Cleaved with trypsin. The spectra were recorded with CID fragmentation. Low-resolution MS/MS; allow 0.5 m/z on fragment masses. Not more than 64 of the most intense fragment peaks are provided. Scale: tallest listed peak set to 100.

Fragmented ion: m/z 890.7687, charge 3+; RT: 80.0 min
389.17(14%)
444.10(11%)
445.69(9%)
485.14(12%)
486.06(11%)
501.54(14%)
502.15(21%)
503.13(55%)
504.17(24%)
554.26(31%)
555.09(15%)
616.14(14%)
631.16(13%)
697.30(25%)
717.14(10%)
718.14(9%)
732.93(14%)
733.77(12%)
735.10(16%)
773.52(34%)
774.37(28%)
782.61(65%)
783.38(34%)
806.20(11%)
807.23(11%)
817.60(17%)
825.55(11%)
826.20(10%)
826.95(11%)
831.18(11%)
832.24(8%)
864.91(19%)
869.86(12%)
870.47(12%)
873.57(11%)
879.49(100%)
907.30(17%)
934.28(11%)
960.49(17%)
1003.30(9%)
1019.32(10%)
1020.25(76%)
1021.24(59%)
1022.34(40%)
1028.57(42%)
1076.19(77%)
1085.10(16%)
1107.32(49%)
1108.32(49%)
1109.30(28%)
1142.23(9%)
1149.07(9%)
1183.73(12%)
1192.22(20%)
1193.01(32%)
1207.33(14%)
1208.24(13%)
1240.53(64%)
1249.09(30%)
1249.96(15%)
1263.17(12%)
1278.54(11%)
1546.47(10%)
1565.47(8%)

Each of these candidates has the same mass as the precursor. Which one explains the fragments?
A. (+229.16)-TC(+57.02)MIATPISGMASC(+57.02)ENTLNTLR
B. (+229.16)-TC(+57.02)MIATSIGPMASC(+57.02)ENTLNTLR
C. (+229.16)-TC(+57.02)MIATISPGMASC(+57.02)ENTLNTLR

C - (+229.16)-TC(+57.02)MIATISPGMASC(+57.02)ENTLNTLR.

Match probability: 99%
Explained peaks:
m/z 389.17: y3
m/z 485.14: y4-H2O
m/z 503.13: y4
m/z 504.17: y4 M+1
m/z 554.26: b8 2+
m/z 616.14: y5
m/z 717.14: y6 or b4-H2O
m/z 735.10: b4
m/z 782.61: y14 2+
m/z 806.20: b5
m/z 825.55: y15 2+
m/z 831.18: y7
m/z 907.30: b6
m/z 960.49: y8
m/z 1020.25: b7
m/z 1021.24: b7 M+1
m/z 1107.32: b8
m/z 1192.22: b20 2+
m/z 1207.33: y10
m/z 1208.24: y10 M+1
m/z 1249.09: b21 2+
m/z 1278.54: y11